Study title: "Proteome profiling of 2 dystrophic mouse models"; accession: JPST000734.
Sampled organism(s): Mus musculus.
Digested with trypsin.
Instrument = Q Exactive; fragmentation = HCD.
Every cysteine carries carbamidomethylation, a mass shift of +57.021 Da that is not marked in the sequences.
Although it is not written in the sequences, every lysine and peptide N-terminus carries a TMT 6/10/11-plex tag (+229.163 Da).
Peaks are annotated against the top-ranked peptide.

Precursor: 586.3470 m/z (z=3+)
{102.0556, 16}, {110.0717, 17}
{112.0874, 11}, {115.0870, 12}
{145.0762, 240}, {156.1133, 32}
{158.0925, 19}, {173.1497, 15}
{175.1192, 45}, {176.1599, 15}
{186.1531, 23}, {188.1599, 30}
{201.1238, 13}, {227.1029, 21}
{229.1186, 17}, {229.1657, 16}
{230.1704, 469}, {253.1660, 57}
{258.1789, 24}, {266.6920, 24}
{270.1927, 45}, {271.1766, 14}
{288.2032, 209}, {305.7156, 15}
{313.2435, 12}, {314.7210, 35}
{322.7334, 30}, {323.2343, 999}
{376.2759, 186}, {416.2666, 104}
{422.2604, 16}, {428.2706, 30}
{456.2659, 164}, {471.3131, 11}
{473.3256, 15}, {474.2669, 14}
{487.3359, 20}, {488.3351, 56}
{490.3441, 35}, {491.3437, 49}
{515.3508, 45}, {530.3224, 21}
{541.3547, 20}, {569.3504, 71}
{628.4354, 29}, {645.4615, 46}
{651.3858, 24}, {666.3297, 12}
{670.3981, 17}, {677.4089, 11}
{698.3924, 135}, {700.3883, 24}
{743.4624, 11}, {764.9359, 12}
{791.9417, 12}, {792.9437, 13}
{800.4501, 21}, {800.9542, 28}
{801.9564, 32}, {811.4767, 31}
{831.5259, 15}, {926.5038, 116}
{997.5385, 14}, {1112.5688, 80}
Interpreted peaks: imm(E) at 102.06, imm(R-NH3) at 112.09, internal LD-CO at 201.12, internal LD at 229.12, intact tag at 230.17, y(2)-NH3²⁺ at 258.18, y(2)²⁺ at 266.69, internal LR at 270.19, y(3)-NH3²⁺ at 314.72, y(3)²⁺ at 323.23, y(1) at 376.28, y(5)²⁺ at 416.27, a(2) at 428.27, b(2) at 456.27, y(2)-NH3 at 515.35, y(7)²⁺ at 530.32, a(3) at 541.35, b(3) at 569.35, y(3)-NH3 at 628.44, y(3) at 645.46, y(9)²⁺ at 651.39, a(4) at 670.40, b(4) at 698.39, y(4)-NH3 at 743.46, b(5) at 811.48, y(5) at 831.53, b(6) at 926.50, b(7) at 997.54, b(8) at 1112.57
Peptide: PEIELDADLRK 99%
PTMs: only the fixed ones | Chemical formula: C72[13C]8H135N17[15N]2O24 | Monoisotopic mass: 1756.0136 Da | Intensity explained: 70% | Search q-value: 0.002 | Protein match: Titin (Ttn, A2ASS6) | Specificity: one end was not made by the enzyme | Order taken from the database: P1-E2